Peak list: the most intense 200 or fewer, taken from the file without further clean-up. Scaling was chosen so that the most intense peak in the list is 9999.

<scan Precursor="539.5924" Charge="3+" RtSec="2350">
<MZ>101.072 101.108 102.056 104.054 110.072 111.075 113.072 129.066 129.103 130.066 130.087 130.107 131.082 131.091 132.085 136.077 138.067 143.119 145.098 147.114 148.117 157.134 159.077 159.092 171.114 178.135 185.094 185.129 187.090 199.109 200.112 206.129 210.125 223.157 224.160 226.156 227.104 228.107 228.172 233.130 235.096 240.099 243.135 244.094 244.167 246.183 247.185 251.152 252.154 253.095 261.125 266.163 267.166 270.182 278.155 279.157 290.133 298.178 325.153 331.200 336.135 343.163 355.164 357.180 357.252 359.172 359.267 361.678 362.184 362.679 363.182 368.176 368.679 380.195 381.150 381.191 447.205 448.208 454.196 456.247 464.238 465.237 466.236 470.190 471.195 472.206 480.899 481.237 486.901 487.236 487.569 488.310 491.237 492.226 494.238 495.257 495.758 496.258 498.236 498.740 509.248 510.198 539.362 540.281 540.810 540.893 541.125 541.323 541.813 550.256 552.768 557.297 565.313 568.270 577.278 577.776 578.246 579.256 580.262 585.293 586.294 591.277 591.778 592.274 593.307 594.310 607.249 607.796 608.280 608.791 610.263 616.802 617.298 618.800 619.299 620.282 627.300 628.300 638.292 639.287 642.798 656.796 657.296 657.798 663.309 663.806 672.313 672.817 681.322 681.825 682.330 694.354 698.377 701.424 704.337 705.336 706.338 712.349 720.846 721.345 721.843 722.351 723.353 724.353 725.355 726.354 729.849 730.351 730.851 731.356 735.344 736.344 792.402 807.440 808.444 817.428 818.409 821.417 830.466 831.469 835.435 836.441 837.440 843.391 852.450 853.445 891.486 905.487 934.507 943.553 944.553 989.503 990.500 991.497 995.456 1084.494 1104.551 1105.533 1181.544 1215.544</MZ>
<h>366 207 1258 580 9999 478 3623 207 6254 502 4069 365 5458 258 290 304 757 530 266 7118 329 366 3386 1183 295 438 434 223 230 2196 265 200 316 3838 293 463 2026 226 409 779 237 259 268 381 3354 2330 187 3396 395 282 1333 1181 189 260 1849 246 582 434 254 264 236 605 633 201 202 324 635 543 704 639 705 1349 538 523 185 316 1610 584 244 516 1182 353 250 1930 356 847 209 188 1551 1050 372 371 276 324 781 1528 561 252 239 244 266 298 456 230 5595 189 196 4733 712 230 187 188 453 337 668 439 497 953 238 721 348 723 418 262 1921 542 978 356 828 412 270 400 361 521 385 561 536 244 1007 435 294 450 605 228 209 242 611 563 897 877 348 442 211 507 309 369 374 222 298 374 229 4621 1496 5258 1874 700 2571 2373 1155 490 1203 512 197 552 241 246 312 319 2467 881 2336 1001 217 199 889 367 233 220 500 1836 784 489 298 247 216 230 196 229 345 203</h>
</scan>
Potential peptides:
1. GTPEQDHKPYWMK (99%)
Mods: none
Error: +6.2 ppm
Share of listed intensity explained: 52%
Bonds covered: 11 of 12
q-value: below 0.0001
From protein: Cytochrome c oxidase subunit 4, mitochondrial (COX4, Q5ALV5)
Protein positions: 116-128
Protein's organism: Candida albicans
Neutral mass: 1615.755 Da
What each peak is: 101.072: Imm-Q, 101.108: Imm-K, 102.056: Imm-E, 104.054: Imm-M, 110.072: Imm-H, 111.075: Imm-H iso1, 129.103: y1-H2O, 130.087: y1-NH3, 130.107: y1-H2O iso1, 131.082: a2, 131.091: y1-NH3 iso1, 132.085: a2 iso1, 136.077: Imm-Y, 147.114: y1, 148.117: y1 iso1, 159.077: b2, 159.092: Imm-W, 171.114: internal TP-CO, 199.109: internal TP, 200.112: internal TP iso1, 226.156: internal KP, 227.104: internal PE, 228.107: internal PE iso1, 244.094: internal QD, 253.095: internal DH, 261.125: y2-NH3, 266.163: internal HK, 267.166: internal HK iso1, 278.155: y2, 279.157: y2 iso1, 355.164: internal PEQ, 362.679: y5++, 381.191: internal DHK, 447.205: internal PYW, 448.208: internal PYW iso1, 464.238: y3, 465.237: y3 iso1, 470.190: internal PEQD, 471.195: internal PEQD iso1, 486.901: y11+++, 487.236: y11+++ iso1, 487.569: y11+++ iso2, 495.257: y7++, 495.758: y7++ iso1, 496.258: y7++ iso2, 509.248: internal QDHK, 510.198: internal EQDH, 552.768: y8++, 568.270: b10-H2O++, 578.246: internal PYWM, 607.249: internal PEQDH, 607.796: y9-H2O++, 616.802: y9++, 617.298: y9++ iso1, 627.300: y4, 628.300: y4 iso1, 672.313: y10-H2O++, 672.817: y10-H2O++ iso1, 681.322: y10++, 681.825: y10++ iso1, 682.330: y10++ iso2, 720.846: y11-H2O++, 721.345: y11-H2O++ iso1, 721.843: y11-H2O++ iso2, 724.353: y5, 725.355: y5 iso1, 726.354: y5 iso2, 729.849: y11++, 730.351: y11++ iso1, 730.851: y11++ iso2, 731.356: y11++ iso3, 735.344: internal PEQDHK, 736.344: internal PEQDHK iso1, 852.450: y6, 989.503: y7, 990.500: y7 iso1, 991.497: y7 iso2

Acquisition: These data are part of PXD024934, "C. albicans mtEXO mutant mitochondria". Material from Candida albicans was analysed. Conditions of this sample: material: isolated mitochondria; extract: FASP trypsin digest. Enzyme: trypsin. Instrument: LTQ Orbitrap Elite (fragmentation by HCD).